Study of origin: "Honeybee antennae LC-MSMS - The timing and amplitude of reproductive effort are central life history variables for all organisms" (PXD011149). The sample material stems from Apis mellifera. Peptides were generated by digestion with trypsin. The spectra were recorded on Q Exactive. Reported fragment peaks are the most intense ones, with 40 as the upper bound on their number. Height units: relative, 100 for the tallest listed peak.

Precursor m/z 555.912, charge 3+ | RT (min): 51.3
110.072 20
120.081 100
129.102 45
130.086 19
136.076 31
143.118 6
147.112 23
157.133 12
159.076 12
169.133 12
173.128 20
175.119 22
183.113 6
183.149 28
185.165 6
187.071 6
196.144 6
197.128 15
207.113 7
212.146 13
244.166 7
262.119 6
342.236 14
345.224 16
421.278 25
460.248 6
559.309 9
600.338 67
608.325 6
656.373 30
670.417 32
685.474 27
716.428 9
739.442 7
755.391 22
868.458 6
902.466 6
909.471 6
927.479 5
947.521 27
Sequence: FNC[Carbamidomethyl]DDPNFPVDGLR
Certainty: 0.90
Elemental formula: C72H104N20O24S
Explained intensity: 24%
Protein match: Sodium/potassium-transporting ATPase subunit alpha (LOC411083, A0A7M7IHQ2)
Residues: 589-602
Residues whose order the peaks leave open: F1-N2, C3-F8, P9-V10, G12-L13
Peaks accounted for: 120.081 -> imm. F; 175.119 -> y1; 262.119 -> b2; 345.224 -> y3; 460.248 -> y4; 656.373 -> y6